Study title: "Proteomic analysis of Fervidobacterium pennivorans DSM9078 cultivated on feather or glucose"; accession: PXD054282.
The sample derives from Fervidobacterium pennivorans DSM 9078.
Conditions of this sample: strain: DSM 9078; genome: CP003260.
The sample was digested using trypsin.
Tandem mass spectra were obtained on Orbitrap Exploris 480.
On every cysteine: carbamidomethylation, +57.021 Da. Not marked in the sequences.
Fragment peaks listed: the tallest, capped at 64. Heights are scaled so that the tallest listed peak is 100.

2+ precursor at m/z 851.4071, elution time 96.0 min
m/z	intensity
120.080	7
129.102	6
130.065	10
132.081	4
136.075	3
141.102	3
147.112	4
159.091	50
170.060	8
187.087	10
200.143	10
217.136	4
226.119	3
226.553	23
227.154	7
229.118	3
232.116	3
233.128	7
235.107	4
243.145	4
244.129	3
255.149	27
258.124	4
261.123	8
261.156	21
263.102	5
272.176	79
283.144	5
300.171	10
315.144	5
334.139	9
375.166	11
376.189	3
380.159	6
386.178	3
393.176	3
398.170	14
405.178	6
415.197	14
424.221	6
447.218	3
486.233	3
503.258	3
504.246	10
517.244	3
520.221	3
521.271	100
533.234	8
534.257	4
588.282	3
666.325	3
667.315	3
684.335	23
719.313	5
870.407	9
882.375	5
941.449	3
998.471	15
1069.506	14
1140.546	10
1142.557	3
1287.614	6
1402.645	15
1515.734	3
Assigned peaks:
y(4): 521.271
a(2): 272.176
immonium W: 159.091
y(5): 684.335
y(2): 261.156
y(12): 1402.645
y(8): 998.471
b(3): 415.197
y(9): 1069.506
int. PYN: 375.166
b(2): 300.171
y(10): 1140.546
y(4)-17: 504.246
int. DFA: 334.139
y(6): 870.407
int. YP: 261.123
immonium F: 120.080
int. YP-28: 233.128
y(1)-18: 129.102
int. DFAA: 405.178
y(3): 424.221
y(11): 1287.614
int. DF: 263.102
int. GAW: 315.144
int. AW: 258.124
y(1): 147.112
y(2)-18: 243.145
int. DF-28: 235.107
y(7): 941.449
immonium Y: 136.075
y(2)-17: 244.129
y(4)-18: 503.258
int. ID: 229.118
y(13): 1515.734
Top candidate: WIDFAAGAWYPYNK (very high)
Formula: C85H108N18O20
Precursor mass error: +0.5 ppm
Intensity explained: 71%
Bonds covered: 13 of 13
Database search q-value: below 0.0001
Residues whose order the peaks leave open: none